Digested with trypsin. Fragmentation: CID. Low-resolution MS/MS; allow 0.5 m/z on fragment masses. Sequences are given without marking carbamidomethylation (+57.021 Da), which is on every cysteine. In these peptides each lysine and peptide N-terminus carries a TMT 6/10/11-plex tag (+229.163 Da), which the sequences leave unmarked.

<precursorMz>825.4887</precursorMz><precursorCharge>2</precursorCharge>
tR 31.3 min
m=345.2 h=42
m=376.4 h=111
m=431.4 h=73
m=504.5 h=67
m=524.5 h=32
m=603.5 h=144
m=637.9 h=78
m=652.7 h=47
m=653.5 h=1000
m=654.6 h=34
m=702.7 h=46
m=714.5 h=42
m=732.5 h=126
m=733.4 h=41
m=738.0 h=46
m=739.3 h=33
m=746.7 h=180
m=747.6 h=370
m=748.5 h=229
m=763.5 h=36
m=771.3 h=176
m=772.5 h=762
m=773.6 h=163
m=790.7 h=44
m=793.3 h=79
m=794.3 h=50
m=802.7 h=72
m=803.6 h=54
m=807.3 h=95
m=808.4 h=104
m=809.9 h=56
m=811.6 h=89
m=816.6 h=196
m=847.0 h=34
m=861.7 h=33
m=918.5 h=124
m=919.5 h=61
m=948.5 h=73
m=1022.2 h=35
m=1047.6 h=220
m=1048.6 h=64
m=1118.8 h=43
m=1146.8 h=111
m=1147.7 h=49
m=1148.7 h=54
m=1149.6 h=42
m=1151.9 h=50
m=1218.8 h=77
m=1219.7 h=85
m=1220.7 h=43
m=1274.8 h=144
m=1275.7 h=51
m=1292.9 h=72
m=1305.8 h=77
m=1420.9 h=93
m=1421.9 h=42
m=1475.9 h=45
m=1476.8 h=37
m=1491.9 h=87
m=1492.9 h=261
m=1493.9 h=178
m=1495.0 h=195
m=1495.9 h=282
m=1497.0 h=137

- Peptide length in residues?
  The peptide is 8 residues long.

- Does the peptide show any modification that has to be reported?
  No modifications to list.

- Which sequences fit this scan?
  - DKSEEVQK, probability 99%

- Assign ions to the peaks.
  376.4 is y1 | 504.5 is y2 | 603.5 is y3 | 732.5 is y4 | 861.7 is y5 | 431.4 is y5++ | 948.5 is y6 | 1305.8 is y7 | 653.5 is y7++ | 345.2 is b1 | 702.7 is b2 | 918.5 is b4 | 1047.6 is b5 | 1146.8 is b6 | 1274.8 is b7 | 714.5 is y4-H2O | 772.5 is b3-NH3 | 1118.8 is a6 | 816.6 is prec-H2O++ | 733.4 is y4 isotope | 773.6 is b3-NH3 isotope | 919.5 is b4 isotope | 1048.6 is b5 isotope | 1147.7 is b6 isotope | 1275.7 is b7 isotope

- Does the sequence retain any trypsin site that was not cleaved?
  1 found, after K2.

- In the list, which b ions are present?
  b1, b2, b4, b5, b6 and b7.